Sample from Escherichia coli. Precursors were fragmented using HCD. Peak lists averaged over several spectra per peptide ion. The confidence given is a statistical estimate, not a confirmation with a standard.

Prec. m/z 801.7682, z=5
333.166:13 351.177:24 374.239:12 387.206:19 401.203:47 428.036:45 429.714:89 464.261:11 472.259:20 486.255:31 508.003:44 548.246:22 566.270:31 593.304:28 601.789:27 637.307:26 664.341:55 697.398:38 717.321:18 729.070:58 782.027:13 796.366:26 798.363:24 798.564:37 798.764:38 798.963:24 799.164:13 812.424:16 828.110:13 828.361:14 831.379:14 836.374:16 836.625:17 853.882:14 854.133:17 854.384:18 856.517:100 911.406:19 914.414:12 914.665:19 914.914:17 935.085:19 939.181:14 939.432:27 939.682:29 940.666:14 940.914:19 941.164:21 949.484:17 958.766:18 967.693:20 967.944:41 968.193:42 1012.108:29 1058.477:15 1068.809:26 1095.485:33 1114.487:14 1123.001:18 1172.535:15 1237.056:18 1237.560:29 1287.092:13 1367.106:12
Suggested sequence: HNVIEAHGLC[Carbamidomethyl]AAC[Carbamidomethyl]VEVEAC[Carbamidomethyl]RHPEQC[Carbamidomethyl]QHDHSVQVK (confidence 0.99)
Chemical formula: C164H258N56O54S4; Monoisotopic mass: 4003.8047 Da; Explained intensity: 54%; Order taken from the database: H1-V3, A18-H21, P22-Q26, H29-V31, Q32-K34
Interpreted peaks:
333.166 13 b3-H2O
351.177 24 b3
374.239 12 y3
387.206 19 ?
401.203 47 b7 2+
428.036 45 ?
429.714 89 b8 2+
464.261 11 b4
472.259 20 ?
486.255 31 b9 2+
508.003 44 ?
548.246 22 ?
566.270 31 b10 2+
593.304 28 b5
601.789 27 b11 2+
637.307 26 b12 2+
664.341 55 b6
697.398 38 y6
717.321 18 b13 2+
729.070 58 ?
782.027 13 y19 3+
796.366 26 y13 2+
798.363 24 precursor-NH3 5+
798.564 37 precursor-NH3 5+ iso1
798.764 38 precursor-NH3 5+ iso2
798.963 24 precursor-NH3 5+ iso3
799.164 13 ?
812.424 16 y7
828.110 13 ?
828.361 14 ?
831.379 14 b15 2+
836.374 16 ?
836.625 17 ?
853.882 14 ?
854.133 17 ?
854.384 18 ?
856.517 100 ?
911.406 19 y22 3+
914.414 12 ?
914.665 19 ?
914.914 17 ?
935.085 19 y23 3+
939.181 14 ?
939.432 27 ?
939.682 29 ?
940.666 14 ?
940.914 19 ?
941.164 21 ?
949.484 17 y8
958.766 18 y24 3+
967.693 20 ?
967.944 41 ?
968.193 42 ?
1012.108 29 y25 3+
1058.477 15 y17 2+
1068.809 26 y27 3+
1095.485 33 ?
1114.487 14 y28 3+
1123.001 18 y18 2+
1172.535 15 y19 2+
1237.056 18 y20 2+
1237.560 29 y20 2+ iso1
1287.092 13 ?
1367.106 12 ?